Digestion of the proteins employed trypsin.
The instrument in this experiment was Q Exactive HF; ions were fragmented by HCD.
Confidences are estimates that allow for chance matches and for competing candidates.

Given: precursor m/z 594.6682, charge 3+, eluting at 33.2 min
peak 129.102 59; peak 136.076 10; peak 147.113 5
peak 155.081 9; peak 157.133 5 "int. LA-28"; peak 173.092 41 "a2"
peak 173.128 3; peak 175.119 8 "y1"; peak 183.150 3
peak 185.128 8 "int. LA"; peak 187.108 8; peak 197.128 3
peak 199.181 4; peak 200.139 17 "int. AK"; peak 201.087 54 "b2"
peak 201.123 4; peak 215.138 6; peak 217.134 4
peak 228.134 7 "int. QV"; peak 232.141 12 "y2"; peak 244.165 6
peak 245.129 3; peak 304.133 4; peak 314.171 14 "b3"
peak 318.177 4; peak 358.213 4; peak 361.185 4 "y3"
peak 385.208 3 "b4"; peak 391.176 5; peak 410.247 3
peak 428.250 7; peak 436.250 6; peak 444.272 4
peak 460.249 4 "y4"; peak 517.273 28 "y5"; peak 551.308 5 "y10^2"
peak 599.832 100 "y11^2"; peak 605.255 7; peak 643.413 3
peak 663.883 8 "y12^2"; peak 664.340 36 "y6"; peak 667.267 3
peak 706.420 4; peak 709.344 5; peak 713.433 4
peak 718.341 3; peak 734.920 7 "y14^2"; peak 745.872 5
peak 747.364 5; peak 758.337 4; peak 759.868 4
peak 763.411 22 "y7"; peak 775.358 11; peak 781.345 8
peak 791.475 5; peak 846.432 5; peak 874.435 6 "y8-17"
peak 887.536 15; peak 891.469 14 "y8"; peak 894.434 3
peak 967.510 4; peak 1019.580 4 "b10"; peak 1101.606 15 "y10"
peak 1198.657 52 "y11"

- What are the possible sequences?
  {"AELAAKPPIQVFGVEGR": 0.99}

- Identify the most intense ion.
  The signal at m/z 599.832 corresponds to y11^2, namely the last 11 residues (PPIQVFGVEGR), charge 2+.

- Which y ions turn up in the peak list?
  y1, y2, y3, y4, y5, y6, y7, y8, y10, y11, y12 and y14.

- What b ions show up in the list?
  b2, b3, b4 and b10.